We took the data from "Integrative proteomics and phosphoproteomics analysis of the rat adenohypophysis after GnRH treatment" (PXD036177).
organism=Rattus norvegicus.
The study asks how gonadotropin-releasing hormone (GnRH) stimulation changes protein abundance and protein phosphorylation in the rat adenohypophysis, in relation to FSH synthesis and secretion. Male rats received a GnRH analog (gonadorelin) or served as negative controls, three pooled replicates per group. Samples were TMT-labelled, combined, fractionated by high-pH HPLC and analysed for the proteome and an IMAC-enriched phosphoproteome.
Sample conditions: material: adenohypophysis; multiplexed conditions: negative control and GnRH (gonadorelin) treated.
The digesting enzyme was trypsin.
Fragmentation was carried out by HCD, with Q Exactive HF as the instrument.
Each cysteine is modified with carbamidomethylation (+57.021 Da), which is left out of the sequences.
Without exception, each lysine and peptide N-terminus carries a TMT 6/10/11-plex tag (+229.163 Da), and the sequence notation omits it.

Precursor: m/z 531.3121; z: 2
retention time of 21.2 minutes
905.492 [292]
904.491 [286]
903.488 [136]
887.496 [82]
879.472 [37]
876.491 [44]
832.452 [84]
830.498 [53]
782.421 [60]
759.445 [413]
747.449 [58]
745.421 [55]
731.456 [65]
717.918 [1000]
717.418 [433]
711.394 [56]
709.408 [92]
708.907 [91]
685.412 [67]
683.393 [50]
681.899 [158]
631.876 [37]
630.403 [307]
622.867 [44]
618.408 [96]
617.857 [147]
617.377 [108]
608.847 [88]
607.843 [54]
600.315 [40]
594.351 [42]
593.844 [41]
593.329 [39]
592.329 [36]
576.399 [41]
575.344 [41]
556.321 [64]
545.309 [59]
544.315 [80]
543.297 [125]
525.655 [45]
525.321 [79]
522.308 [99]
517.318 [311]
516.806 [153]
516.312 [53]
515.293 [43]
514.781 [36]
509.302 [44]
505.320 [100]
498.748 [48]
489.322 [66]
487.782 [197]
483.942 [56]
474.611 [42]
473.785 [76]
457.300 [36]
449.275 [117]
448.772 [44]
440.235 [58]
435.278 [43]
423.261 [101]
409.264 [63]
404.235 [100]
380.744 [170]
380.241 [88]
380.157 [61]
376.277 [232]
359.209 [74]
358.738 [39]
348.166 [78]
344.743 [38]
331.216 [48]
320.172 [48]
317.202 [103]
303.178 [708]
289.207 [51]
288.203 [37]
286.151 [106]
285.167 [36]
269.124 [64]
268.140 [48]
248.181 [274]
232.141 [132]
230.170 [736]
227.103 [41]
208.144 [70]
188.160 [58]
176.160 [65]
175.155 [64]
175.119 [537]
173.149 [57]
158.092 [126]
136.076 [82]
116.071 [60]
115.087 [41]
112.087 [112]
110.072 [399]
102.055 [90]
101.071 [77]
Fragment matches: 230.170 (intact tag), 303.178 (y2), 175.119 (y1), 759.445 (b5), 517.318 (b3), 630.403 (b4), 158.092 (y1-NH3), 112.087 (immonium R-NH3), 286.151 (y2-NH3), 317.202 (b1), 404.235 (b2), 522.308 (precursor-H2O^2), 102.055 (immonium E), 887.496 (b6), 101.071 (immonium Q), 489.322 (a3), 545.309 (y4), 745.421 (y6), 289.207 (a1), 285.167 (y2-H2O)
First choice: SSILEQR 0.60; SSLLEQR 0.35
These differ only by I and L, which have the same mass.
Precursor neutral mass: 1060.610 Da